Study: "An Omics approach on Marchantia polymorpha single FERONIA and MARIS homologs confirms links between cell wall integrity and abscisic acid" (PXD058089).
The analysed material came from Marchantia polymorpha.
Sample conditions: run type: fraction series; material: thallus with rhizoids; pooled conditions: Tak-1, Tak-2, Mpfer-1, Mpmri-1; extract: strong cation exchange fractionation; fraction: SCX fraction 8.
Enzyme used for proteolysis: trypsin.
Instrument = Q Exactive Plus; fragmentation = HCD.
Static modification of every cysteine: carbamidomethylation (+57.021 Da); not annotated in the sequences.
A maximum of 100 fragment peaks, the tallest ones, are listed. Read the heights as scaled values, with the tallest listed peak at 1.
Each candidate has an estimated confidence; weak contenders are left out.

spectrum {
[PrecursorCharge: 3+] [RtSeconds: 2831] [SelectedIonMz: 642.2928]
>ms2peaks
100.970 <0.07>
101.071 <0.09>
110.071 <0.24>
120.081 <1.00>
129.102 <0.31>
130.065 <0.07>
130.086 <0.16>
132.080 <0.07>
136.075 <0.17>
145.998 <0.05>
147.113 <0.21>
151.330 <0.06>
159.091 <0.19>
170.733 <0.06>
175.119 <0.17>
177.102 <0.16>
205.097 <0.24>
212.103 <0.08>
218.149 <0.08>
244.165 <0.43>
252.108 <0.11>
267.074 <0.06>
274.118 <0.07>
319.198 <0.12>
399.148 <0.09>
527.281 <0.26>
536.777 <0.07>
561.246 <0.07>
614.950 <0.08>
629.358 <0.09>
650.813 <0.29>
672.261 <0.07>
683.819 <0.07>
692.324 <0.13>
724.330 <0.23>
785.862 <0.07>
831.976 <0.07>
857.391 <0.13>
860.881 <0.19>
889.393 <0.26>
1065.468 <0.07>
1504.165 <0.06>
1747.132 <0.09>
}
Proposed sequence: FGSWM(+15.99)GGDRDGNPNVTAK, probable
Mods: oxidation on M5 | Formula: C81H121N25O28S | Intensity explained: 62% | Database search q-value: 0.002 | Neutral mass: 1923.857 Da | Order not shown by the fragments: S3-W4, G6-N12, P13-V15
Peak identities:
120.081: Imm-F
129.102: y1-H2O
130.086: y1-NH3
147.113: y1
159.091: Imm-W
177.102: a2
205.097: b2
212.103: internal NP
218.149: y2
274.118: b3-H2O
319.198: y3
527.281: y10-H2O^2
561.246: b5-CH4SO
629.358: y6
650.813: y13^2
724.330: y14^2
857.391: y17-CH4SO^2
860.881: y16^2
889.393: y17^2